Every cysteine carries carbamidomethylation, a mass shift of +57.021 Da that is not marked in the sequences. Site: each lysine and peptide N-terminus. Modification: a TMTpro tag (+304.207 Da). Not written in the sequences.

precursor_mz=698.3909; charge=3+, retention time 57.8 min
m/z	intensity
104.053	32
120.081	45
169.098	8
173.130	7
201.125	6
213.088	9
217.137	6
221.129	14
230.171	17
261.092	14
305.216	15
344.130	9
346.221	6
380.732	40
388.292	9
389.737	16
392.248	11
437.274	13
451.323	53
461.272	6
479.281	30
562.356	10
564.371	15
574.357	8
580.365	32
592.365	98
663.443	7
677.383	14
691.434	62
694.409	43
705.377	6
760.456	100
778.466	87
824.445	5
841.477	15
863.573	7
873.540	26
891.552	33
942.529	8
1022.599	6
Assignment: SSLVSLMETFNEK (confidence 99%)
Formula: C80[13C]14H155N17[15N]4O29S | Monoisotopic mass: 2092.1371 Da | Precursor mass error: +6.6 ppm | Source protein: Cholesterol 24-hydroxylase (Cyp46a1, Q9WVK8) | Location: 148-160 | Protein's organism: Mus musculus | Order not shown by the fragments: none
Annotation: y_1 +K (451.323); y_2 +E (580.365); y_3 +N (694.409); y_4 +F (841.477); y_5 +T (942.529); b_1 +S (392.248); b_2 +S (479.281); b_3 +L (592.365); b_4 +V (691.434); b_5 +S (778.466); b_6 +L (891.552); b_7 +M (1022.599); y_2-18 (562.356); y_3-17 (677.383); y_4-17 (824.445); b_2-18 (461.272); b_3-18 (574.357); b_5-18 (760.456); b_6-18 (873.540); a_3 (564.371); a_4 (663.443); internal SL-28 (173.130); internal SL (201.125); internal ME (261.092); imm. M (104.053); imm. F (120.081); cleaved tag (305.216)

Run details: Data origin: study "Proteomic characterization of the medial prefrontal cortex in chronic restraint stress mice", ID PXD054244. The sample originates from Mus musculus. Recorded for this sample: material: medial prefrontal cortex. Digested with trypsin. The peptides were measured on Orbitrap Fusion Lumos.